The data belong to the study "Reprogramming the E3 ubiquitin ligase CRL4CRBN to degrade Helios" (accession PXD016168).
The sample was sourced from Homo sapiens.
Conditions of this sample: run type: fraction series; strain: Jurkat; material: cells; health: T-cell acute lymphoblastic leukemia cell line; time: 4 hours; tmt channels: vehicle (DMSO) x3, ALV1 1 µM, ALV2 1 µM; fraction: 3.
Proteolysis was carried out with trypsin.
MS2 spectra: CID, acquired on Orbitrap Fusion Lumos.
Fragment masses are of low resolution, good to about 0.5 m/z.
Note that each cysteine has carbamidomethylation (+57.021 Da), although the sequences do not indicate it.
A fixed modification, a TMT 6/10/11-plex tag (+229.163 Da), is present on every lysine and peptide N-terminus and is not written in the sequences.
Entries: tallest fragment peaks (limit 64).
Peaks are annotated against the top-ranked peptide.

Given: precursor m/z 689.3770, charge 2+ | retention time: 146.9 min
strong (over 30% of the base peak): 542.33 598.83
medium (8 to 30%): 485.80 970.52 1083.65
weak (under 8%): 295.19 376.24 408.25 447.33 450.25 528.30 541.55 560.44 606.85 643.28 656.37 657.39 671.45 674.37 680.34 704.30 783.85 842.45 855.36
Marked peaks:
295.19  y2
408.25  y3
674.37  b4
842.45  b6
970.52  b8
1083.65  b9
656.37  b4-H2O
657.39  b4-NH3
680.34  precursor-H2O^2+
Peptide call: ELSDPAGAIIY (prob. 0.99)
Modified residues: only the fixed ones | Monoisotopic mass: 1376.7390 Da | Matched intensity: 25% | Bond coverage: 4 of 10 | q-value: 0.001 | Protein match: Phosphoribosylformylglycinamidine synthase (PFAS, O15067) | Species: Homo sapiens | Precursor neutral mass: 1376.739 Da | Residues whose order the peaks leave open: E1-D4, P5-A6, G7-A8, I10-Y11